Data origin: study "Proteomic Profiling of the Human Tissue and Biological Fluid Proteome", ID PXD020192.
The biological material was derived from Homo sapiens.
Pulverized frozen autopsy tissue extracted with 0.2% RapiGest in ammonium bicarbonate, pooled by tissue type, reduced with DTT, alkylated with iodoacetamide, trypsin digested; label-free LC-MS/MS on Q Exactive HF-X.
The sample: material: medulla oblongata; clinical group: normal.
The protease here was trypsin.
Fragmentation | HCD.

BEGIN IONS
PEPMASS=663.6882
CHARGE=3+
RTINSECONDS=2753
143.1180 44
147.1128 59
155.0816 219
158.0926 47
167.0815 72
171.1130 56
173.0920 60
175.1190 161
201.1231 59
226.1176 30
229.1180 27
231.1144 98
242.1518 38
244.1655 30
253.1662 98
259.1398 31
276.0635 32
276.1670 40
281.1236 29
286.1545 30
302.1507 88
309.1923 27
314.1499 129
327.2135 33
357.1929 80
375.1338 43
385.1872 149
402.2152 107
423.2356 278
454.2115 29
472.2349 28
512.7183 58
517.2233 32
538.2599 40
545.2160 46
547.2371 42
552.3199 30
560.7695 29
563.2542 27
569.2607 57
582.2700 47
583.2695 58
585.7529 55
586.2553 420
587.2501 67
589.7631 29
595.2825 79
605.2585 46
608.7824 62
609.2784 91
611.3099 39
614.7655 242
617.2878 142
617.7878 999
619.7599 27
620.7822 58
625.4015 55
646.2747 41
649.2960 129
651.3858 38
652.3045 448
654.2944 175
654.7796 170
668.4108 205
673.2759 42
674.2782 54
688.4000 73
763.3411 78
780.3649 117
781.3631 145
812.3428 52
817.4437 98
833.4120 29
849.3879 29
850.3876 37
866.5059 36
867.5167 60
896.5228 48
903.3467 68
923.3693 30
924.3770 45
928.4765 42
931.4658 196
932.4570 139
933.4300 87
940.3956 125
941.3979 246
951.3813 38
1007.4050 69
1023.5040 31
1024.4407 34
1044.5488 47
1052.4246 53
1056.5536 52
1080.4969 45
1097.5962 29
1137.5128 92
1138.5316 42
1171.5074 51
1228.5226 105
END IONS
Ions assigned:
  147.1128 y1
  244.1655 y4²⁺
  688.4000 y6
  817.4437 y7
  171.1130 b1
  327.2135 b2
  552.3199 b4
  931.4658 b7
  1044.5488 b8
  928.4765 y8-NH3
  143.1180 a1
Potential peptides:
1) (+57.02)-LRPQTYDLQESNVQLK, 35%
Observed mass: 1988.043 Da